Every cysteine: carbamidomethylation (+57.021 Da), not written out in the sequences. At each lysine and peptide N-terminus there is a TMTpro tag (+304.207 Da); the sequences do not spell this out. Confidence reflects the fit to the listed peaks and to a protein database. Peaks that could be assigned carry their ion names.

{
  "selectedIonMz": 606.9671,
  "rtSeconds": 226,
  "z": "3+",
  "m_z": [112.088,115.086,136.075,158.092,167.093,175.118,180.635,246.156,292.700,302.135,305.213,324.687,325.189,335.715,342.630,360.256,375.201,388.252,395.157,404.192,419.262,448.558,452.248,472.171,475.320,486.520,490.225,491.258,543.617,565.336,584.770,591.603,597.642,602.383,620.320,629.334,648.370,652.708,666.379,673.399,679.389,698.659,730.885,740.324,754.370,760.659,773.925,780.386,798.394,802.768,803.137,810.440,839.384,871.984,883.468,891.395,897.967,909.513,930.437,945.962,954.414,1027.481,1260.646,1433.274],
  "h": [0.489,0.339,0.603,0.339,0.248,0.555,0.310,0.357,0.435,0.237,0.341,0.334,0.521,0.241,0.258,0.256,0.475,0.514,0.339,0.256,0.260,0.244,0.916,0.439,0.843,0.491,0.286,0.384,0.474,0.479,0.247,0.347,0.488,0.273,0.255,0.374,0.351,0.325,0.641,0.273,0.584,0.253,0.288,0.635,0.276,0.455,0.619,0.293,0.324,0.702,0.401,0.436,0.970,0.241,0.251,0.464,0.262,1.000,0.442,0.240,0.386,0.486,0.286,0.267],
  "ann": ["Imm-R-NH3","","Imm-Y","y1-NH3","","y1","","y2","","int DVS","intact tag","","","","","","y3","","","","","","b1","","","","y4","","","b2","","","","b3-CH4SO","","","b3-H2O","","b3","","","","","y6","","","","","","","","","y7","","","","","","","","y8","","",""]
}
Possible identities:
#1 M(ox)LTAQDVSYDEAR 99%
Modified residues: oxidation on M1
Elemental formula: C70[13C]7H124N18[15N]2O28S
Calculated mass: 1817.8790 Da
Error: +0.2 ppm
Explained intensity: 32%
Backbone bonds with an ion: 10 of 12
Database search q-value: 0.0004
Protein match: Spectrin beta chain, non-erythrocytic 2 (SPTBN2, O15020)
Residues: 1298-1310
Observed mass: 1817.879 Da
Residues whose order the peaks leave open: A4-Q5, S8-Y9

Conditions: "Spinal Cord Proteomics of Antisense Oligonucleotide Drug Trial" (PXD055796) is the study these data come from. Source species: Homo sapiens. Conditions of this sample: run type: fraction series; material: spinal cord tissue; extract: high-pH reversed-phase peptide fraction; fraction: 58. Protease: trypsin. Instrument and fragmentation method: Orbitrap Astral, HCD.